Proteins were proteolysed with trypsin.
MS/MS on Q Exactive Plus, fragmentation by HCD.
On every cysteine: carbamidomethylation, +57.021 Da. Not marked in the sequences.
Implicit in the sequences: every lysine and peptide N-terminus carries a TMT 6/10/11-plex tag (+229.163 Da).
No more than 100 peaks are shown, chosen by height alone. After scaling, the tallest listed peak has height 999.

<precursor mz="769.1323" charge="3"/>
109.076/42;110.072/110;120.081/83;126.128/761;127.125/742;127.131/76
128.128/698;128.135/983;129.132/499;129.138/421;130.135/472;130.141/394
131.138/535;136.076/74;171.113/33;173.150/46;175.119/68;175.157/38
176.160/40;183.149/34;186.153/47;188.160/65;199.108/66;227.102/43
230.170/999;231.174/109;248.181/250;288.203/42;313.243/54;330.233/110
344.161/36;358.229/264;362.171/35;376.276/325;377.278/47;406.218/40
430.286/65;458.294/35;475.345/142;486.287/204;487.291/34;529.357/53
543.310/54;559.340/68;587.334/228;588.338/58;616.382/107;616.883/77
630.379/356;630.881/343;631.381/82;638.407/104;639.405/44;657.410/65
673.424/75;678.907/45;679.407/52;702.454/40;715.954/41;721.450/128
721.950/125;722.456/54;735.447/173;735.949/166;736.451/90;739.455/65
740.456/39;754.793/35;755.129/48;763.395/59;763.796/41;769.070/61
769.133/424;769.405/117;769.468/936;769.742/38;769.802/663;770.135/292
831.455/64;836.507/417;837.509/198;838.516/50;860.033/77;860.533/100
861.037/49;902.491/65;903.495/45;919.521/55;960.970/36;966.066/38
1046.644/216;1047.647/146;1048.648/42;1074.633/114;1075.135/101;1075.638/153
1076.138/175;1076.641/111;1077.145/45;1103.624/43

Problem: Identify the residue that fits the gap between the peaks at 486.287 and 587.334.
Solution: The gap amounts to 101.047; the matching residue is threonine (T) at residue mass 101.048.

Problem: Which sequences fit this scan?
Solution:
1. QQTPFAKPLPTYVK	99%

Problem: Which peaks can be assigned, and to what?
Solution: 230.170 [intact tag]; 128.135 [reporter]; 769.468 [precursor 3+ M+1]; 126.128 [reporter]; 127.125 [reporter]; 128.128 [reporter]; 769.802 [precursor 3+ M+2]; 131.138 [reporter]; 129.132 [reporter]; 130.135 [reporter]; 769.133 [precursor 3+]; 129.138 [reporter]; 836.507 [y5]; 130.141 [reporter]; 630.379 [b7 2+]; 630.881 [b7 2+ M+1]; 376.276 [y1]; 770.135 [precursor 3+ M+3]; 358.229 [b1]; 587.334 [b3]; 1046.644 [y7]; 486.287 [b2]; 837.509 [y5 M+1]; 735.447 [b9 2+]; 735.949 [b9 2+ M+1]; 1047.647 [y7 M+1]; 475.345 [y2]; 721.450 [y4-H2O]; 330.233 [a1]; 231.174 [intact tag M+1]; 638.407 [y3]; 860.533 [y11 2+ M+1]; 736.451 [b9 2+ M+2]; 120.081 [imm. F]; 631.381 [b7 2+ M+2]; 860.033 [y11 2+]; 127.131 [reporter]; 673.424 [internal PFAK]; 136.076 [imm. Y]; 559.340 [a3]; 199.108 [internal TP]; 739.455 [y4]; 902.491 [b6]; 831.455 [b5]; 588.338 [b3 M+1]; 722.456 [y4-H2O M+1]; 679.407 [b8 2+ M+1]; 838.516 [y5 M+2]; 861.037 [y11 2+ M+2]; 377.278 [y1 M+1]; 903.495 [b6 M+1]; 678.907 [b8 2+]; 639.405 [y3 M+1]; 1048.648 [y7 M+2]; 702.454 [y8 2+]; 740.456 [y4 M+1]; 966.066 [y13-NH3 2+]; 344.161 [internal PTY-H2O]; 458.294 [a2]; 362.171 [internal PTY]; 487.291 [b2 M+1]; 171.113 [internal TP-CO]